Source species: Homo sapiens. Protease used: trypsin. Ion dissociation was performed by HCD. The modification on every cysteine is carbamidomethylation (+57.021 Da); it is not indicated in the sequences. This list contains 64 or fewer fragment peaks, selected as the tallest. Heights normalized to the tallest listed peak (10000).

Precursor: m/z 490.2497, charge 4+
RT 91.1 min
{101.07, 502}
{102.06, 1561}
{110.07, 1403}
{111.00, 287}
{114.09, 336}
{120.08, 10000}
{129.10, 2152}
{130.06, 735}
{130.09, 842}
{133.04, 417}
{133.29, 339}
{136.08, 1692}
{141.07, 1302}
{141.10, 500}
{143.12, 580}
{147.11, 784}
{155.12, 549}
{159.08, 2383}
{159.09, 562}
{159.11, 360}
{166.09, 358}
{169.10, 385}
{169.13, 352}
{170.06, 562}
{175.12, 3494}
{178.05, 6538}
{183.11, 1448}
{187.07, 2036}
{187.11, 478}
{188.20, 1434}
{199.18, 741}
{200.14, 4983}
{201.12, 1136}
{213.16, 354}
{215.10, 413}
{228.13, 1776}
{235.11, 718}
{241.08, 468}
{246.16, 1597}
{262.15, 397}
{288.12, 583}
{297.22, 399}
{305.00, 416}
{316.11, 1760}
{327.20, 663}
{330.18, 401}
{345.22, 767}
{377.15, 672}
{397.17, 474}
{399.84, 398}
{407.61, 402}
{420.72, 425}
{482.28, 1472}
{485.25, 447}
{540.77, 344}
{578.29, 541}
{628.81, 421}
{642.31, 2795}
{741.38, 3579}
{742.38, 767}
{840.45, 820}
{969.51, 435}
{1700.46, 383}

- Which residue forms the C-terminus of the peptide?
  Arginine (R)

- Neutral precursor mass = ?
  1956.970 Da, calculated as (m/z − 1.00728) × 4.

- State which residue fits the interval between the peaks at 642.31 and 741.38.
  Gap: 99.07 | Match: valine (V) | Residue mass: 99.07

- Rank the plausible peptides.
  NLVDFLTGEEVVCHVAR, near certain, 99%

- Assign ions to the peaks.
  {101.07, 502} [?]
{102.06, 1561} [Imm-E]
{110.07, 1403} [Imm-H]
{111.00, 287} [?]
{114.09, 336} [?]
{120.08, 10000} [Imm-F]
{129.10, 2152} [?]
{130.06, 735} [?]
{130.09, 842} [?]
{133.04, 417} [Imm-C(cam)]
{133.29, 339} [?]
{136.08, 1692} [?]
{141.07, 1302} [internal TG-H2O]
{141.10, 500} [?]
{143.12, 580} [?]
{147.11, 784} [?]
{155.12, 549} [?]
{159.08, 2383} [internal TG]
{159.09, 562} [?]
{159.11, 360} [?]
{166.09, 358} [?]
{169.10, 385} [?]
{169.13, 352} [?]
{170.06, 562} [?]
{175.12, 3494} [y1]
{178.05, 6538} [?]
{183.11, 1448} [?]
{187.07, 2036} [internal GE]
{187.11, 478} [internal VD-CO]
{188.20, 1434} [?]
{199.18, 741} [?]
{200.14, 4983} [a2]
{201.12, 1136} [?]
{213.16, 354} [internal LV]
{215.10, 413} [internal VD]
{228.13, 1776} [b2]
{235.11, 718} [?]
{241.08, 468} [?]
{246.16, 1597} [y2]
{262.15, 397} [?]
{288.12, 583} [?]
{297.22, 399} [?]
{305.00, 416} [?]
{316.11, 1760} [internal GEE]
{327.20, 663} [b3]
{330.18, 401} [?]
{345.22, 767} [y3]
{377.15, 672} [?]
{397.17, 474} [internal VCH]
{399.84, 398} [?]
{407.61, 402} [?]
{420.72, 425} [?]
{482.28, 1472} [y4]
{485.25, 447} [y8++]
{540.77, 344} [y9-H2O++]
{578.29, 541} [y10++]
{628.81, 421} [y11++]
{642.31, 2795} [y5]
{741.38, 3579} [y6]
{742.38, 767} [?]
{840.45, 820} [y7]
{969.51, 435} [y8]
{1700.46, 383} [?]

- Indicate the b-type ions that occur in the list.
  b2 and b3.

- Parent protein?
  Large ribosomal subunit protein mL44 (MRPL44, Q9H9J2), residues 155 to 171.